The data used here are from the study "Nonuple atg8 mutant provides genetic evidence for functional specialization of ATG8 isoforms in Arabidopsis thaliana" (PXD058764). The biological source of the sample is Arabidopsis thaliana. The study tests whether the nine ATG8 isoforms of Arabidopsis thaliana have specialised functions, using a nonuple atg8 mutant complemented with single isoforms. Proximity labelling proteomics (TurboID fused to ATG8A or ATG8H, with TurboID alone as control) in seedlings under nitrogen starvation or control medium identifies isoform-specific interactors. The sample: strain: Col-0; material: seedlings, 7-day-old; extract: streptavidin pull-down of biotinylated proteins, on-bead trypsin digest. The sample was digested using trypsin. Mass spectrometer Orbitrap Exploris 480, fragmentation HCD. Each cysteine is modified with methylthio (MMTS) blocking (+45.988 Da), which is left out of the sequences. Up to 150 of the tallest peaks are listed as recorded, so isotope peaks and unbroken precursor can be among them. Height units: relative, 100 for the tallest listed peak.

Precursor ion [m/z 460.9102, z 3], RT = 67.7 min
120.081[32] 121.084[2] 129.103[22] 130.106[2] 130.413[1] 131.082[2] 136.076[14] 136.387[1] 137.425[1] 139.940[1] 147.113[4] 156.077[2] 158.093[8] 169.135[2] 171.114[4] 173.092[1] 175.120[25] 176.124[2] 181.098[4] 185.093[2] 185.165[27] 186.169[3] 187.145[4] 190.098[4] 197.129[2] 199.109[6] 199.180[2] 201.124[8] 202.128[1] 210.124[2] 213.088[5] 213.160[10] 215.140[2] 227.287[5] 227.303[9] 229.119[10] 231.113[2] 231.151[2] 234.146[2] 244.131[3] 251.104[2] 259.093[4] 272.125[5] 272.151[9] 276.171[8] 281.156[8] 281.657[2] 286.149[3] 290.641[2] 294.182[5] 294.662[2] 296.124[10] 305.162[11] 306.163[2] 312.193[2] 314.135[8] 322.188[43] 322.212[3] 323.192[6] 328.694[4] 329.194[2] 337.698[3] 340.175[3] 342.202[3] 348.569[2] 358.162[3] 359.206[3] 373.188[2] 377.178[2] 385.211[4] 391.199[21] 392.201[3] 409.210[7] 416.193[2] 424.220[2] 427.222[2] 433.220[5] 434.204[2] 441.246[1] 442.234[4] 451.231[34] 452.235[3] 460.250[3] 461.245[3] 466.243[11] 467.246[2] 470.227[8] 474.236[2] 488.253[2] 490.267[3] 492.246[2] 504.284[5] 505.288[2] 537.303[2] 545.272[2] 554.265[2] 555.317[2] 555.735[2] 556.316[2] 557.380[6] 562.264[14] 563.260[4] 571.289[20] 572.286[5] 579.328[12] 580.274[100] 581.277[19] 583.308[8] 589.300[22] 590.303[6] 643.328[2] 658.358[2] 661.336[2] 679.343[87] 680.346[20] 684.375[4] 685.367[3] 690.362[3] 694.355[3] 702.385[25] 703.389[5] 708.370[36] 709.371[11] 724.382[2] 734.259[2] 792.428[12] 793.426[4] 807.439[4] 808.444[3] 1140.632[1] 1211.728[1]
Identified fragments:
175.120 y(1)
322.188 y(2)
451.231 y(3)
580.274 y(4)
290.641 y(4)^2
679.343 y(5)
340.175 y(5)^2
792.428 y(6)
276.171 b(2)
391.199 b(3)
488.253 b(4)
589.300 b(5)
702.385 b(6)
158.093 y(1)-17
305.162 y(2)-17
433.220 y(3)-18
434.204 y(3)-17
562.264 y(4)-18
661.336 y(5)-18
373.188 b(3)-18
571.289 b(5)-18
286.149 b(5)-18^2
684.375 b(6)-18
171.114 internal PT-28
181.098 internal PT-18
185.093 internal DP-28
185.165 internal IV-28
187.145 internal TI-28
197.129 internal TI-18
199.109 internal PT
201.124 internal VE-28
213.088 internal DP
213.160 internal IV
215.140 internal TI
229.119 internal VE
244.131 internal KD
259.093 internal EE
294.182 internal PTI-18
296.124 internal DPT-18
312.193 internal PTI
314.135 internal DPT
342.202 internal IVE
358.162 internal VEE
427.222 internal DPTI
442.234 internal KDPT
120.081 Imm-F
121.084 Imm-F M+1
176.124 y(1) M+1
186.169 internal IV-28 M+1
202.128 internal VE-28 M+1
306.163 y(2)-17 M+1
323.192 y(2) M+1
392.201 b(3) M+1
452.235 y(3) M+1
581.277 y(4) M+1
590.303 b(5) M+1
680.346 y(5) M+1
703.389 b(6) M+1
793.426 y(6) M+1
Possible peptides:
1) FKDPTIVEEFR, 99%
Modifications: none | Formula: C64H97N15O19 | Calculated monoisotopic mass: 1379.7085 Da | Share of listed intensity explained: 69% | Cleavages seen: 9 of 10 | Precursor neutral mass: 1379.709 Da